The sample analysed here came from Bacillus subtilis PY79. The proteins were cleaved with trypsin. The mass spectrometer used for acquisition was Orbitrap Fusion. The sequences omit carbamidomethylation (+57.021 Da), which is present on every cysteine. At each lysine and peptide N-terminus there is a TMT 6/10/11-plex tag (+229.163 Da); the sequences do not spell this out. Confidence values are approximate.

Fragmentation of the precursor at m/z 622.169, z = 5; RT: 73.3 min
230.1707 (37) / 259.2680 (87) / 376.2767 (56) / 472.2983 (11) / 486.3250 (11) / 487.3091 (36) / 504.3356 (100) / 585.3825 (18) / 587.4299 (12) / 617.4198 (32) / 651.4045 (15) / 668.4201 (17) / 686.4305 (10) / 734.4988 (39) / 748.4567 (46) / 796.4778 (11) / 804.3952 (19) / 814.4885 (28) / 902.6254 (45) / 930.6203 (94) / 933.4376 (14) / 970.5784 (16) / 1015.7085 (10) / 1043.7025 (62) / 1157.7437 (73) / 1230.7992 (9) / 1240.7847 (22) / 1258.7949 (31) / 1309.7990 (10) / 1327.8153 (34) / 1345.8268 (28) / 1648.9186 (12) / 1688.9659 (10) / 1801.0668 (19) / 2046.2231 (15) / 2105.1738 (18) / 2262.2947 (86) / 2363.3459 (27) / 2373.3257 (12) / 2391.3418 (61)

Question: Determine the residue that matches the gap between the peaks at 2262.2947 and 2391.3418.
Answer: For a gap of 129.0471, the match is glutamate (E), with residue mass 129.0426.

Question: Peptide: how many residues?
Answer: Length: 19 residues.

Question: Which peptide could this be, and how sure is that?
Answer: KFPVLNTSIDDKTDEVIQK
ID confidence: 99%

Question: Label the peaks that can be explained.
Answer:
230.17 tag ion
376.28 y(1)
486.33 y(2)-H2O
487.31 y(2)-NH3
504.34 y(2)
587.43 b(1)
617.42 y(3)
734.50 b(2)
902.63 a(4)
930.62 b(4)
1015.71 a(5)
1043.70 b(5)
1157.74 b(6)
1230.80 a(7)
1240.78 b(7)-H2O
1258.79 b(7)
1327.82 b(8)-H2O
1345.83 b(8)
1648.92 y(10)
1688.97 b(11)
2046.22 b(12)
2262.29 b(14)
2363.35 a(15)
2373.33 y(17)
2391.34 b(15)